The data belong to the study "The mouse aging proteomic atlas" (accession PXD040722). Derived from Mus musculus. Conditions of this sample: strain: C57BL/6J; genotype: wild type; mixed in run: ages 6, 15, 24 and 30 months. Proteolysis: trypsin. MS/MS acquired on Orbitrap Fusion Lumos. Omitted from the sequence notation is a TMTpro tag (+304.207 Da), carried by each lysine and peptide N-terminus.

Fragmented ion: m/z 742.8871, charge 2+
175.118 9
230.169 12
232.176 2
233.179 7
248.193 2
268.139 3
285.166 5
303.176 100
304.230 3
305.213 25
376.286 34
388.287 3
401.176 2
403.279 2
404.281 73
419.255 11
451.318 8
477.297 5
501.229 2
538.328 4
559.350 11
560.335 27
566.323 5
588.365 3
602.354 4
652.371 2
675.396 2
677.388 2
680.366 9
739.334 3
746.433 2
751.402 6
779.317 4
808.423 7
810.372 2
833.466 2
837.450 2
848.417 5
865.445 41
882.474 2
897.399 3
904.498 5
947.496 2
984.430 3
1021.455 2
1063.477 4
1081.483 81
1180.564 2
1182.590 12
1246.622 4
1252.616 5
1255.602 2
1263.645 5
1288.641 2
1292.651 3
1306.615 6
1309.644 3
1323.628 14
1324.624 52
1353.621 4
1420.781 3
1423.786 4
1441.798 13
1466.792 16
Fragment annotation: y1 +R = 175.118 | y2 +Q = 303.176 | y6 = 739.334 | y7 +A = 810.372 | y8 +S = 897.399 | y9 +S = 984.430 | y10 +P = 1081.483 | b1 +V = 404.281 | b3 +PS = 588.365 | b4 +S = 675.396 | b5 +A = 746.433 | b6 +S = 833.466 | b7 +A = 904.498 | b9 +YD = 1182.590 | y2-H2O = 285.166 | y3-NH3 = 401.176 | y10-H2O = 1063.477 | a1 = 376.286 | int(PSSASA) = 501.229 | cleaved tag = 305.213
ID: VPSSASAYDQR 99%
Modified residues: only the fixed ones | Formula: C57[13C]7H102N16[15N]2O22 | Monoisotopic mass: 1483.7592 Da | Mass error: +0.3 ppm | Bonds covered: 9 of 10